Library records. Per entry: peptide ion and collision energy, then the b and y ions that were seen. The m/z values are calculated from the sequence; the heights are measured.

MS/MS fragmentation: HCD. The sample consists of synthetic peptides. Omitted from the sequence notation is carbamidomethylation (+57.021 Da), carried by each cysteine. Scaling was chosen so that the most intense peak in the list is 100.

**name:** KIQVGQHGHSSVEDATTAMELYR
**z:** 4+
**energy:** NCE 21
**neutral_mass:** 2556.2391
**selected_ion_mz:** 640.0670
MZ & INTENSITY & ion \\
711.349 & 100 & y5 \\
787.390 & 68 & b15++ \\
782.387 & 66 & y6 \\
580.302 & 65 & b11++ \\
580.309 & 65 & y4 \\
837.913 & 59 & b16++ \\
525.262 & 48 & b15+++ \\
883.434 & 46 & y7 \\
558.945 & 37 & b16+++ \\
751.871 & 33 & b14++ \\
923.956 & 32 & b18++ \\
501.583 & 29 & b14+++ \\
442.221 & 23 & y7++ \\
451.266 & 22 & y3 \\
338.182 & 20 & y2 \\
888.437 & 17 & b17++ \\
356.178 & 14 & y5++ \\
703.001 & 13 & b20+++ \\
492.745 & 13 & y8++ \\
175.119 & 12 & y1 \\
616.306 & 10 & b18+++ \\
694.357 & 10 & b13++ \\
984.482 & 8 & y8 \\
1053.997 & 7 & b20++ \\
629.836 & 6 & b12++ \\
391.697 & 6 & y6++ \\
592.627 & 4 & b17+++ \\
743.348 & 4 & y13++ \\
848.474 & 3 & b8 \\

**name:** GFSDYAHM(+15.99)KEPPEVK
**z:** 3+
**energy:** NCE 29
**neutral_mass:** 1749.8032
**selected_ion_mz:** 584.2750
MZ & INTENSITY & ion \\
773.864 & 100 & y13++ \\
569.329 & 32 & y5 \\
205.097 & 20 & b2 \\
730.348 & 18 & y12++ \\
672.834 & 17 & y11++ \\
246.181 & 16 & y2 \\
555.784 & 8 & y9++ \\
147.113 & 7 & y1 \\
591.303 & 7 & y10++ \\
753.322 & 4 & b13++ \\
472.277 & 4 & y4 \\
826.467 & 4 & y7 \\
973.502 & 4 & y8 \\
292.129 & 3 & b3 \\
487.255 & 2 & y8++ \\
285.168 & 1 & y5++ \\
778.315 & 1 & b7 \\
1110.561 & 1 & y9 \\
407.156 & 1 & b4 \\
413.737 & 1 & y7++ \\

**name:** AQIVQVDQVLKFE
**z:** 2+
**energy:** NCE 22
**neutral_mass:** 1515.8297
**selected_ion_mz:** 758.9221
MZ & INTENSITY & ion \\
295.129 & 100 & y2 \\
423.224 & 95 & y3 \\
200.103 & 86 & b2 \\
313.187 & 73 & b3 \\
1094.620 & 56 & b10 \\
412.255 & 42 & b4 \\
1105.589 & 39 & y9 \\
981.536 & 36 & b9 \\
1204.657 & 33 & y10 \\
536.308 & 30 & y4 \\
639.382 & 26 & b6 \\
878.462 & 26 & y7 \\
611.861 & 22 & b11++ \\
1222.715 & 22 & b11 \\
977.530 & 21 & y8 \\
1317.741 & 21 & y11 \\
685.396 & 20 & b12++ \\
540.314 & 17 & b5 \\
635.376 & 11 & y5 \\
882.468 & 9 & b8 \\
763.435 & 8 & y6 \\
754.409 & 8 & b7 \\
659.374 & 8 & y11++ \\
148.060 & 6 & y1 \\
602.832 & 3 & y10++ \\
723.404 & 3 & y12++ \\
553.298 & 2 & y9++ \\
1369.784 & 1 & b12 \\

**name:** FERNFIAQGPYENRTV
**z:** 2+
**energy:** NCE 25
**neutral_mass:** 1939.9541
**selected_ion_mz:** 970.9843
MZ & INTENSITY & ion \\
832.929 & 100 & y14++ \\
489.278 & 60 & y4 \\
861.921 & 42 & b14++ \\
1452.691 & 35 & b12 \\
1134.554 & 32 & y10 \\
935.458 & 29 & y8 \\
912.445 & 24 & b15++ \\
878.437 & 22 & y7 \\
878.452 & 22 & b7 \\
807.415 & 19 & b6 \\
1063.532 & 18 & b9 \\
1006.510 & 14 & b8 \\
433.219 & 13 & b3 \\
1247.638 & 11 & y11 \\
1508.749 & 11 & y13 \\
694.331 & 9 & b5 \\

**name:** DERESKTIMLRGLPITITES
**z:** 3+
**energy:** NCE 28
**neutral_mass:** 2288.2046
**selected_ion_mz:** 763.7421
MZ & INTENSITY & ion \\
977.543 & 100 & b17++ \\
921.001 & 94 & b16++ \\
870.477 & 63 & b15++ \\
765.409 & 57 & b13++ \\
1028.067 & 39 & b18++ \\
336.140 & 32 & y3 \\
235.092 & 12 & y2 \\
106.050 & 8 & y1 \\
760.409 & 5 & y7 \\
1092.588 & 5 & b19++ \\
449.224 & 3 & y4 \\
550.272 & 3 & y5 \\
708.867 & 2 & b12++ \\

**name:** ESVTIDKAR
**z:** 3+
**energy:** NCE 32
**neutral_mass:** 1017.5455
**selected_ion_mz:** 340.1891
MZ & INTENSITY & ion \\
489.278 & 100 & y4 \\
374.251 & 41 & y3 \\
175.119 & 30 & y1 \\
602.362 & 22 & y5 \\
703.410 & 22 & y6 \\
352.208 & 16 & y6++ \\
246.156 & 16 & y2 \\
301.685 & 11 & y5++ \\
245.143 & 5 & y4++ \\
401.743 & 2 & y7++ \\
217.082 & 1 & b2 \\